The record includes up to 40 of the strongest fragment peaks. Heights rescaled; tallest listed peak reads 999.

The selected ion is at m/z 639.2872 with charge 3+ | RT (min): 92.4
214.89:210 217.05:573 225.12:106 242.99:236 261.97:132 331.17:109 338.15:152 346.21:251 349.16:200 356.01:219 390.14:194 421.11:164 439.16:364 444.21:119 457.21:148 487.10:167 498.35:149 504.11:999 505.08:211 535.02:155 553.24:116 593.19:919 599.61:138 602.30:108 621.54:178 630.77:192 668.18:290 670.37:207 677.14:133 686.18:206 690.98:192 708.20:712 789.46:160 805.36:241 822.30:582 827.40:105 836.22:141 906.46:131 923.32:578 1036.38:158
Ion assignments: 390.14 -> y4, 504.11 -> y5, 593.19 -> y11++, 708.20 -> y13++, 630.77 -> b11++, 487.10 -> y5-NH3, 356.01 -> b3-NH3, 621.54 -> b11-H2O++, 217.05 -> a2, 836.22 -> y15++ or b15++, 505.08 -> y5 M+1
Putative IDs:
  MIQEQTMLNVADNSGAR plus a potassium ion in place of a proton (+37.956 Da), site not determined 40%
Measured neutral mass: 1914.840 Da

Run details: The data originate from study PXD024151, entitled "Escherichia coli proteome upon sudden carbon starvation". Source organism: Escherichia coli. Sample details: material: cells. enzyme=trypsin. MS instrument: LTQ Orbitrap Elite | fragmentation: CID. Fragment m/z values are accurate only to about 0.5.